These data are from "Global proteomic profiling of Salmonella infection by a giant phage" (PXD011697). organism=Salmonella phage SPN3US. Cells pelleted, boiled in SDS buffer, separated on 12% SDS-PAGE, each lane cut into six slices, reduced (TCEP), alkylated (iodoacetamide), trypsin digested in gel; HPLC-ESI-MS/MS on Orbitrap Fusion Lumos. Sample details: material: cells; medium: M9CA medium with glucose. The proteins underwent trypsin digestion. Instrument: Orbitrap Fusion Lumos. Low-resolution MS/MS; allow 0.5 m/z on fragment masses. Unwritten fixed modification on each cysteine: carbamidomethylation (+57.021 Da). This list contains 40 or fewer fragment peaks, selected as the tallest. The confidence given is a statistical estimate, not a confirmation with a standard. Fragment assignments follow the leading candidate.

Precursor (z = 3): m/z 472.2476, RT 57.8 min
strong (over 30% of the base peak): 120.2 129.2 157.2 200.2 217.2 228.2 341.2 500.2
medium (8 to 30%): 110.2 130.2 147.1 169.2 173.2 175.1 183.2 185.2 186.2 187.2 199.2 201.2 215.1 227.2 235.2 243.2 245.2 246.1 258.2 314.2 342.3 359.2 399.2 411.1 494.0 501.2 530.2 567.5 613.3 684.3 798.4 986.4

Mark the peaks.
175.1 y1 +R, 399.2 y3 +HS, 200.2 y3++, 500.2 y4 +T, 613.3 y5 +L, 684.3 y6 +A, 798.4 y7 +N, 986.4 y9 +GM, 494.0 y9++, 567.5 y10++ +F, 185.2 b2 +AL, 215.1 b4++ +PF, 245.2 y2-NH3, 157.2 a2 or y1-H2O, 411.1 y11+++ or b4-H2O, 110.2 immonium H, 120.2 immonium F, 501.2 y4 13C

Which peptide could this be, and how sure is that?
ALPFGMNALTHSR (0.99)

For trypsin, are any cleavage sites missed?
None.

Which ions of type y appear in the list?
y1, y3, y4, y5, y6, y7, y9 and y10.

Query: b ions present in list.
b2 and b4.

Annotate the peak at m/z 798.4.
At m/z 798.4: y7, corresponding to the last 7 residues (NALTHSR), charge 1+.